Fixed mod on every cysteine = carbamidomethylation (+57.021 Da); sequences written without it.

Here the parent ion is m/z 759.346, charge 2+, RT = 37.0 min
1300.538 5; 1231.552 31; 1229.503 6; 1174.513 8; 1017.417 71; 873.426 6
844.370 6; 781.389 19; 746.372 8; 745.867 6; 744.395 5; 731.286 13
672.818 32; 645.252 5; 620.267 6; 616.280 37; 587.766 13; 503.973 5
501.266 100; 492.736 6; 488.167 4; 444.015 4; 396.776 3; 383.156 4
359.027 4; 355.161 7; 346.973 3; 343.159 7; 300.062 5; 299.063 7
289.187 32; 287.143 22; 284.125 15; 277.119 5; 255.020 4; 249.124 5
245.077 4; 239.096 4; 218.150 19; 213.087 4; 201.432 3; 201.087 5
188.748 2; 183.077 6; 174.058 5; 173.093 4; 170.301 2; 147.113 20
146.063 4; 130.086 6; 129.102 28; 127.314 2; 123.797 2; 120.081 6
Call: (+42.01)-MLGGDEEKDPDAAK (secure)
Molecular formula: C62H100N16O26S; Monoisotopic mass: 1516.6715 Da; Backbone bonds with an ion: 9 of 13; Protein: Complexin-1 (CPLX1, O14810); Position in protein: 19-32; Protein's organism: Homo sapiens; Order not fixed by the main ion series: G4-E6, K8-D9, P10-D11
Peak annotations:
147.11 → y1
218.15 → y2
289.19 → y3
501.27 → y5
744.40 → y7
873.43 → y8
1174.51 → y11
587.77 → y11²⁺
1231.55 → y12
616.28 → y12²⁺
672.82 → y13²⁺
174.06 → b1
287.14 → b2
645.25 → b6
1017.42 → b9
1229.50 → b11
1300.54 → b12
129.10 → y1-H2O
130.09 → y1-NH3
492.74 → y9-H2O²⁺
146.06 → a1
213.09 → internal DP
245.08 → internal DE
284.13 → internal PDA
343.16 → internal LGGD
355.16 → internal PDAA

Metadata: Sample species: Homo sapiens. Enzymatic digestion was performed using trypsin. Method used for fragmentation: HCD.